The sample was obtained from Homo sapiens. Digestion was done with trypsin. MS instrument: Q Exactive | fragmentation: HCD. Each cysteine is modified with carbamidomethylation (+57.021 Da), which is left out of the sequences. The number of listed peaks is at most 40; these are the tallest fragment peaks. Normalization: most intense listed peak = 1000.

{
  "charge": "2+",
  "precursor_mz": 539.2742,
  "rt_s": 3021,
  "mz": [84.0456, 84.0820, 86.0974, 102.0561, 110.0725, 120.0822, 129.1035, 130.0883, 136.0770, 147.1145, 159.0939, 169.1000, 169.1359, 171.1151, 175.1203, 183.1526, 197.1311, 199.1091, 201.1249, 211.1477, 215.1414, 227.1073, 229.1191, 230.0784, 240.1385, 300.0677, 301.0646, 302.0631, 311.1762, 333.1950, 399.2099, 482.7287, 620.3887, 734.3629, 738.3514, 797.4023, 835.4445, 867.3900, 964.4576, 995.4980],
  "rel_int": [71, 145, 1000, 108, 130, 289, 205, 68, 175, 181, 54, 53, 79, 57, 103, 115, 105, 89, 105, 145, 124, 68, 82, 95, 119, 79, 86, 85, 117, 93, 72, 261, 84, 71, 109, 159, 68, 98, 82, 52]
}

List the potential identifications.
LPEFEEWK
Assignment confidence: 0.99
Other contenders: none

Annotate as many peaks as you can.
86.10 = Imm-L/I | 120.08 = Imm-F | 482.73 = y7++ | 129.10 = y1-H2O | 147.11 = y1 | 84.08 = Imm-K-NH3 | 211.15 = b2 | 183.15 = a2 | 738.35 = y5 | 102.06 = Imm-E | 867.39 = y6 | 333.20 = y2 | 964.46 = y7 | 84.05 = Imm-E-H2O | 130.09 = y1-NH3 | 159.09 = Imm-W

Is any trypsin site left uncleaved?
Zero missed sites.

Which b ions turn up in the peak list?
b2.